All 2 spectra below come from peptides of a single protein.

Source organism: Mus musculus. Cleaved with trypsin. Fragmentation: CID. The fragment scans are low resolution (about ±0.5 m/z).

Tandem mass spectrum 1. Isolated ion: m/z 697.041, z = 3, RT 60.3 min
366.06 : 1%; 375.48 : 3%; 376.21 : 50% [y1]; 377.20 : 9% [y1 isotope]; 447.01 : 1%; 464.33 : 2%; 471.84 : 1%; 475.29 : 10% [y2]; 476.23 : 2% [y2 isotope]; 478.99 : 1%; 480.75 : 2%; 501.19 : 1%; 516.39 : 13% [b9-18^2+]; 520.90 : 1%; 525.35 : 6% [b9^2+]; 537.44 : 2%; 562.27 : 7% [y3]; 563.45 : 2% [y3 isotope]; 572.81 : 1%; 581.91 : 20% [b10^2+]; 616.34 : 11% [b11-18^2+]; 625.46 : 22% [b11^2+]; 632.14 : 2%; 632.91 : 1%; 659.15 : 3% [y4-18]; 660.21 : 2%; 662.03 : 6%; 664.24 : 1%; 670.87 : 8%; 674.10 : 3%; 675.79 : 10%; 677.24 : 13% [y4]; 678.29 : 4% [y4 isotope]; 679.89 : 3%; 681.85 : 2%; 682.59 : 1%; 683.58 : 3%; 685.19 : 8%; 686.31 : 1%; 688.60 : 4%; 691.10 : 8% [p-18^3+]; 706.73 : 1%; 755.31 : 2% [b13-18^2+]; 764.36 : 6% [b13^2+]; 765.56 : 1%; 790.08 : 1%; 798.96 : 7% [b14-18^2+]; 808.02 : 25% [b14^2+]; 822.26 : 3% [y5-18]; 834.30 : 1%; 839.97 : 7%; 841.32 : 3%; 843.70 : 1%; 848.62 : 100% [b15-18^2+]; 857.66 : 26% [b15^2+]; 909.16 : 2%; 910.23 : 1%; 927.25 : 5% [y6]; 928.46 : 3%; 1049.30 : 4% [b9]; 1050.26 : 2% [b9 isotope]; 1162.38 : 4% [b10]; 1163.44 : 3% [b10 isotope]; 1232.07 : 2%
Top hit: [TMT6plex]-ASLSSDTSALSYDSVK[TMT6plex] (near certain)

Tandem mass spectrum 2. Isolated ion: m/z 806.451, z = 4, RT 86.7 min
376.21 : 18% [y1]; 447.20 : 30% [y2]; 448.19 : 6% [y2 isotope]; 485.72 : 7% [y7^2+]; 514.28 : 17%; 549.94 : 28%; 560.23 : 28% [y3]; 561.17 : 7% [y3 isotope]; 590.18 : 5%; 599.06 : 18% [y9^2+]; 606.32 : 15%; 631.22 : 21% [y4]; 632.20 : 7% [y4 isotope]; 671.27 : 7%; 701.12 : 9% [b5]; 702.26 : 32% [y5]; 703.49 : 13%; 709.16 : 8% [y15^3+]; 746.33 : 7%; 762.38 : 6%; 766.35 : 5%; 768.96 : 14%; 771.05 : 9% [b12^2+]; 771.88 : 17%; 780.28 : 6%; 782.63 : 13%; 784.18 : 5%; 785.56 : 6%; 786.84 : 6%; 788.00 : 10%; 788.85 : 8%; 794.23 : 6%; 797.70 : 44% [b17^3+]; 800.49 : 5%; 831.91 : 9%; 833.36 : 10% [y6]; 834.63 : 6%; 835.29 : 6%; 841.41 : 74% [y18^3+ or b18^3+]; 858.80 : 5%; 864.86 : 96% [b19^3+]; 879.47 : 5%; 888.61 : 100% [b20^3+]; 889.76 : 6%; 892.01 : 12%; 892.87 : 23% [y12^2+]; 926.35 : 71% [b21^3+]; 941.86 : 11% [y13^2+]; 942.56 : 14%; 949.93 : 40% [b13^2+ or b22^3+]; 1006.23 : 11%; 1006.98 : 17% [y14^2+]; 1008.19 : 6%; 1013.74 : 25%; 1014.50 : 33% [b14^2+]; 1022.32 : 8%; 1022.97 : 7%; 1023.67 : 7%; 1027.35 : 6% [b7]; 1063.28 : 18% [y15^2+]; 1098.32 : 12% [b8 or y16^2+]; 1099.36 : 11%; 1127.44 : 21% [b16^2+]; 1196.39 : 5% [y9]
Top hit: [TMT6plex]-GVFPAYYAIEVTK[TMT6plex]EPEHMAALAK[TMT6plex] (near certain)

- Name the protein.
  C-Jun-amino-terminal kinase-interacting protein 1 (Mapk8ip1, Q9WVI9).

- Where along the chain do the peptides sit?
  ASLSSDTSALSYDSVK (361-376), GVFPAYYAIEVTKEPEHMAALAK (533-555).

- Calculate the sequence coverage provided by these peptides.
  They cover 39 of 707 residues (6%).